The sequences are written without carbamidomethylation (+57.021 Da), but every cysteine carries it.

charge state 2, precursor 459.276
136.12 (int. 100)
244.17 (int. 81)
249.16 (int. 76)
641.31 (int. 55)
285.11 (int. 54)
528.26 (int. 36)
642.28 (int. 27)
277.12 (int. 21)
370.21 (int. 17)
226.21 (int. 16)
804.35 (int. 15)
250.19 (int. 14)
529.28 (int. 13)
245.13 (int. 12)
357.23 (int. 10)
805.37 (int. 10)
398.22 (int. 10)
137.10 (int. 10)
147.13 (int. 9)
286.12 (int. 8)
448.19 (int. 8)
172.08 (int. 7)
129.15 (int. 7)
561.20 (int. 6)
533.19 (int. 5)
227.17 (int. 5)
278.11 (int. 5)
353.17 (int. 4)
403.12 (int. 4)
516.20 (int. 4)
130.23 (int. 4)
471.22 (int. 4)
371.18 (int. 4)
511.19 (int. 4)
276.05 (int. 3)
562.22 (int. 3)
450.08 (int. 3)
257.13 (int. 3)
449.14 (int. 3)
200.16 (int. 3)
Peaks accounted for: y1 +K at 147.13, y2 +P at 244.17, y3 +L at 357.23, y4 +N at 471.22, y5 +G at 528.26, y6 +I at 641.31, y7 +Y at 804.35, b2 +LY at 277.12, b5 +IGN at 561.20, y1-H2O at 129.15, y2-H2O at 226.21, y5-NH3 at 511.19, a2 at 249.16, a5 at 533.19, immonium Y at 136.12, y5 13C at 529.28, b5 13C at 562.22, y6 13C at 642.28
Sequence: LYIGNLPK
ID confidence: high
Modified residues: none
Chemical formula: C44H72N10O11
Source protein: RNA-binding region RNP-1 (Tery_4005, Q10XJ6)
Residues: 5-12
Species: Trichodesmium erythraeum

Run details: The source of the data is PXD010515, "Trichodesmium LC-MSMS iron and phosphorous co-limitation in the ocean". Species: Trichodesmium erythraeum IMS101. Experimental condition: strain: IMS101. For digestion, trypsin was used. The mass spectrometer was Orbitrap Fusion. Fragments were measured at unit resolution, so match them within 0.5 m/z.